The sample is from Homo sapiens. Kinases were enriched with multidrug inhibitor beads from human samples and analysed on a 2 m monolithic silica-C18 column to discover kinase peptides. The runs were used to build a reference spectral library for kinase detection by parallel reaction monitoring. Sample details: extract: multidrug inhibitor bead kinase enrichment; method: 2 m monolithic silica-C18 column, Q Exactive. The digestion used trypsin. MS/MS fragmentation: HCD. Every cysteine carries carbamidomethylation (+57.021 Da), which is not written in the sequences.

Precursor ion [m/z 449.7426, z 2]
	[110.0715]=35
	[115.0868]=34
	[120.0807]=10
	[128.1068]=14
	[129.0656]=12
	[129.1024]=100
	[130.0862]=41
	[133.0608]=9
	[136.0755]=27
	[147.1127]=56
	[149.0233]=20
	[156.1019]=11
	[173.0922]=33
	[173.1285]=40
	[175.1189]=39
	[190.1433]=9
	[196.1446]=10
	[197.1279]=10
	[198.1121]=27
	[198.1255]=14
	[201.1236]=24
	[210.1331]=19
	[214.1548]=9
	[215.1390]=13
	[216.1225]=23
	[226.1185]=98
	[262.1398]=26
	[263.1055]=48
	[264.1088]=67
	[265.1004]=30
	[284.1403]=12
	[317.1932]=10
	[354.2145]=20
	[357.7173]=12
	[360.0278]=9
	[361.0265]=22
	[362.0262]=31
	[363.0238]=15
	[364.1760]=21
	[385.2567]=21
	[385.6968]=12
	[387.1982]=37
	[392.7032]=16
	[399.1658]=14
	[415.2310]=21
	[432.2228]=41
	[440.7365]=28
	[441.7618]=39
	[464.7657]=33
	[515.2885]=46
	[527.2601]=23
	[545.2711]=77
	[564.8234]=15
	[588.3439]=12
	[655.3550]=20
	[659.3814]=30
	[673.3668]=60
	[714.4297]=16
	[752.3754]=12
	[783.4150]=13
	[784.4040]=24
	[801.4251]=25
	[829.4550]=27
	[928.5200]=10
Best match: PQKPWDK - almost certain, 98%
Error: -0.2 ppm
Bonds covered: 5 of 6
Organism: Homo sapiens
Observed mass: 897.471 Da
Order not fixed by the main ion series: P4-W5
Identified fragments: y1-H2O 129.1024, y1-NH3 130.0862, y1 147.1127, a2 198.1255, b2 226.1185, y2 262.1398, b3 354.2145, y6-NH3 2+ 392.7032, int(PWD) 399.1658, precursor-H2O 2+ 440.7365, y4-H2O 527.2601, y4 545.2711, y5-H2O 655.3550, y5 673.3668, b6 752.3754, y6-H2O 783.4150, y6-NH3 784.4040, y6 801.4251